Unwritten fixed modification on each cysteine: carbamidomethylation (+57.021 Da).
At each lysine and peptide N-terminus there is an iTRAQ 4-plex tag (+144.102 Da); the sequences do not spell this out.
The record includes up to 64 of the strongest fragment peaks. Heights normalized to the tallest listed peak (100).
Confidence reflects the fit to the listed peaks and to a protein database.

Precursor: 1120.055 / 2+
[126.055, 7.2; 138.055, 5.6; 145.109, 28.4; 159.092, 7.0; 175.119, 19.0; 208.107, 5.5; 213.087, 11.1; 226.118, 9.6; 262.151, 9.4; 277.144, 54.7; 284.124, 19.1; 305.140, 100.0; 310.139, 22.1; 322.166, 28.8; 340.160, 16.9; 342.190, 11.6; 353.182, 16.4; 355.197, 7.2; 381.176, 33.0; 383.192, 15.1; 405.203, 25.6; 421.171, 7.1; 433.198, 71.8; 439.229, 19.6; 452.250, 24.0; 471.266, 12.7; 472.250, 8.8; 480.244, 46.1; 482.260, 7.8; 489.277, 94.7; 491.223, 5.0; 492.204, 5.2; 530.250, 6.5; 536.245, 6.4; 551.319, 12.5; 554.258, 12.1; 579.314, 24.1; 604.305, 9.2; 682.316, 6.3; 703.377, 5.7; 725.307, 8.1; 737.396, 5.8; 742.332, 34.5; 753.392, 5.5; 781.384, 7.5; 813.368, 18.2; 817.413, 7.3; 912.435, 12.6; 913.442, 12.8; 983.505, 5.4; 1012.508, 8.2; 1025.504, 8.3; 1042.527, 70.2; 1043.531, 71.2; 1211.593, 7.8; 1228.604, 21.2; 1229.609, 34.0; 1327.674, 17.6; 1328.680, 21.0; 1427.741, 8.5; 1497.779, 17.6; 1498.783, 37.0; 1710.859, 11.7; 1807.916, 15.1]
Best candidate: CQPPDAVVWPQNVDQVSR
P(correct): 99%
PTMs: only the fixed ones
Calculated monoisotopic mass: 2238.0973 Da
Cleavages seen: 14 of 17
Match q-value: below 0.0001
Organism: Mus musculus
Residues whose order the peaks leave open: P4-D5, P10-Q11, Q15-V16
Ion assignments: {"tag ion": 145.109, "immonium W": 159.092, "y(1)": 175.119, "int(PD)": 213.087, "int(QP)": 226.118, "y(2)": 262.151, "a(1)": 277.144, "int(PDA)": 284.124, "b(1)": 305.140, "int(PPD)": 310.139, "int(PQN)": 340.160, "int(PPDA)": 381.176, "int(PDAV)": 383.192, "a(2)": 405.203, "b(2)": 433.198, "int(PQNV)": 439.229, "y(4)-H2O": 471.266, "y(4)-NH3": 472.250, "int(PPDAV)": 480.244, "int(PDAVV)": 482.260, "y(4)": 489.277, "b(3)": 530.250, "int(PQNVD)": 554.258, "int(PPDAVV)": 579.314, "y(5)": 604.305, "int(PQNVDQ)": 682.316, "y(6)": 703.377, "b(5)-NH3": 725.307, "b(5)": 742.332, "b(6)": 813.368, "y(7)": 817.413, "b(7)": 912.435, "b(7) isotope": 913.442, "y(9)-NH3": 1025.504, "y(9)": 1042.527, "y(9) isotope": 1043.531, "y(10)": 1228.604, "y(11)": 1327.674, "y(11) isotope": 1328.680, "y(13)": 1497.779}

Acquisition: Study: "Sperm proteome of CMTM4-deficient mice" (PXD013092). Sample origin: Mus musculus. Conditions of this sample: material: sperm; itraq mix: Cmtm4 knockout and wild type. Peptides were produced with trypsin as the protease. The spectra were recorded on Q Exactive.